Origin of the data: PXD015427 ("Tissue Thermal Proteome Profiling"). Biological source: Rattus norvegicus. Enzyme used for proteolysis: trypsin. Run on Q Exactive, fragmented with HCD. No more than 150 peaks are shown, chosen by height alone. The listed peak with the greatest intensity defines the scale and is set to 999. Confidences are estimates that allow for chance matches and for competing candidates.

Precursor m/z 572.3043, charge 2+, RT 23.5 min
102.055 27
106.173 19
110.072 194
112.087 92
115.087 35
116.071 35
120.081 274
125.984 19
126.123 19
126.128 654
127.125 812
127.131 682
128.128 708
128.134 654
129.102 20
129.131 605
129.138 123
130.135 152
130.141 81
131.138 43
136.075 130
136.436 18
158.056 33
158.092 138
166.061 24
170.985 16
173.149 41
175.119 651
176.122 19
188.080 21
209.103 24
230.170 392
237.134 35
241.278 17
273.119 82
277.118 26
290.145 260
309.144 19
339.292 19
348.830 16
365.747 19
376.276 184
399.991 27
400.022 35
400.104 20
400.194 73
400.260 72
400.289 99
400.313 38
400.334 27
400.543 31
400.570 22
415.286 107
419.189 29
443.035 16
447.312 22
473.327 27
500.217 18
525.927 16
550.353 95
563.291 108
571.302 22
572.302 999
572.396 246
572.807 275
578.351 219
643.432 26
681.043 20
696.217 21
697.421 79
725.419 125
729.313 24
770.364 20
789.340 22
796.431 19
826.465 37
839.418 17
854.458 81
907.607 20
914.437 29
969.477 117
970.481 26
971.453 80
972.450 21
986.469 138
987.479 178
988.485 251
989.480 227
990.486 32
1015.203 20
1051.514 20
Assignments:
p^2+ 572.302
tag reporter 127.125
tag reporter 128.128
tag reporter 127.131
tag reporter 126.128
tag reporter 128.134
y1 175.119
tag reporter 129.131
tag ion 230.170
p^2+ iso1 572.807
imm(F) 120.081
y2 290.145
b3 578.351
tag reporter 130.135
y1-NH3 158.092
imm(Y) 136.075
b4 725.419
tag reporter 129.138
b6 969.477
p-H2O^2+ 563.291
b2 415.286
a3 550.353
imm(R-NH3) 112.087
y2-NH3 273.119
b5 854.458
tag reporter 130.141
a4 697.421
tag reporter 131.138
a5 826.465
y3 419.189
imm(E) 102.055
int. FE 277.118
b6 iso1 970.481
y5 729.313
y1 iso1 176.122
tag reporter 126.123
Top hit: K(+229.16)GYFEDR
Estimated confidence: unlikely
Not ruled out: (+229.16)-KGYFEDR (unlikely)
Positional isomers that this scan does not fully resolve.